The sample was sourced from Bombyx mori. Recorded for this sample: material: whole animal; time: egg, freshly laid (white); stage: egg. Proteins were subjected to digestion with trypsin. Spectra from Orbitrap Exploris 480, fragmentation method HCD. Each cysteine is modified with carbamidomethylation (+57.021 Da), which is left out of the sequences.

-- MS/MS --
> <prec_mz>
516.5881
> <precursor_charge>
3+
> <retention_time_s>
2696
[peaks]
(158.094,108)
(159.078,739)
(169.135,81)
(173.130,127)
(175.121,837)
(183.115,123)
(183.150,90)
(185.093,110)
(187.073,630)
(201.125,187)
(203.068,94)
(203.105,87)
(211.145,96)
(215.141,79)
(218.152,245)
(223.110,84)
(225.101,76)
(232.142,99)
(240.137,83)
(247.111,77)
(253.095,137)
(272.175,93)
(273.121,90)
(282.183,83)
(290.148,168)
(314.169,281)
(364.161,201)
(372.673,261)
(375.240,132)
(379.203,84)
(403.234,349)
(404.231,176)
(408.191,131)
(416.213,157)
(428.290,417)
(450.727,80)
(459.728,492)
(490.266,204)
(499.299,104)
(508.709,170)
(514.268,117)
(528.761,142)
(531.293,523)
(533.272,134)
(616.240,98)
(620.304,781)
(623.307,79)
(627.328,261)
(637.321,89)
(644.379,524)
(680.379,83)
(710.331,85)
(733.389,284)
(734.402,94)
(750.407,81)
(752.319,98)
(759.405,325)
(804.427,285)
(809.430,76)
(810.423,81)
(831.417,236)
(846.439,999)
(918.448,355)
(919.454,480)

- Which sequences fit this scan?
  KN[Deamidated]TFHDAISETQR
Confidence in the match: strong, 95%

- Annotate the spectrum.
  y1+ = 175.121 | y3+ = 404.231 | y4+ = 533.272 | y5+ = 620.304 | y6+ = 733.389 | y7+ = 804.427 | y8+ = 919.454 | y9++ = 528.761 | y12++ = 710.331 | b6++ = 372.673 | b7++ = 408.191 | y1-NH3+ = 158.094 | b6-NH3++ = 364.161